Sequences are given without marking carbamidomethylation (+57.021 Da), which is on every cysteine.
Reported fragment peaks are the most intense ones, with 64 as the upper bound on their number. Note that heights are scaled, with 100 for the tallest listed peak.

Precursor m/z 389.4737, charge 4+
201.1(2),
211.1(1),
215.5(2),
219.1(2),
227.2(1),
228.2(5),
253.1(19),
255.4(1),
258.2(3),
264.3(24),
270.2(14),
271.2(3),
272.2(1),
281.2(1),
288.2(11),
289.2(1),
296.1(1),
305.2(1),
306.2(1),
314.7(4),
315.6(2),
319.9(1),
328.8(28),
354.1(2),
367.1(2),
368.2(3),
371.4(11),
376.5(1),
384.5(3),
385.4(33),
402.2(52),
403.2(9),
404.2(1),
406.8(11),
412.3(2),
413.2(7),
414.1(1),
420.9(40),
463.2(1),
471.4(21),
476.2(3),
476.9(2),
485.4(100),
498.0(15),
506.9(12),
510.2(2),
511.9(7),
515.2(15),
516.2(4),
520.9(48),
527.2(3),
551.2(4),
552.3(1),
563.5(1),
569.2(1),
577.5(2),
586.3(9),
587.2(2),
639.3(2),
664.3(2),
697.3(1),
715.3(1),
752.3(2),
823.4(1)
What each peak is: 258.2 (y4++), 264.3 (b4++), 270.2 (y2-H2O), 288.2 (y2), 328.8 (b5++), 402.2 (y3), 403.2 (y3 iso1), 412.3 (b3), 420.9 (b7++), 476.2 (b8-H2O++), 485.4 (b8++), 511.9 (b9-H2O++), 515.2 (y4), 516.2 (y4 iso1), 520.9 (b9++), 527.2 (b4), 586.3 (y5), 587.2 (y5 iso1), 639.3 (b5-NH3), 752.3 (b6-NH3)
Possible sequences:
- RRVDELAEALNLR (almost certain, 99%)
Modified residues: none; Formula: C65H115N23O21; Monoisotopic mass: 1553.8638 Da; Intensity explained: 66%; Cleavages seen: 8 of 12; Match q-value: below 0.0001

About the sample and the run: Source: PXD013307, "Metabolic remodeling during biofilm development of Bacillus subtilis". The origin of the sample is Bacillus subtilis subsp. subtilis NCIB 3610 = ATCC 6051 = DSM 10. Time-resolved study of metabolic remodeling during pellicle biofilm development in Bacillus subtilis, combining metabolomics, transcriptomics and proteomics. Biofilm cells were sampled at time points from 8 to 32 hours of growth; these runs are proteomic analyses of late biofilm time points. Sample details: strain: NCIB 3610; material: pellicle biofilm cells; time: 28 h. The enzyme used for digestion was trypsin. Fragmentation type: HCD. Fragment masses are of low resolution, good to about 0.5 m/z.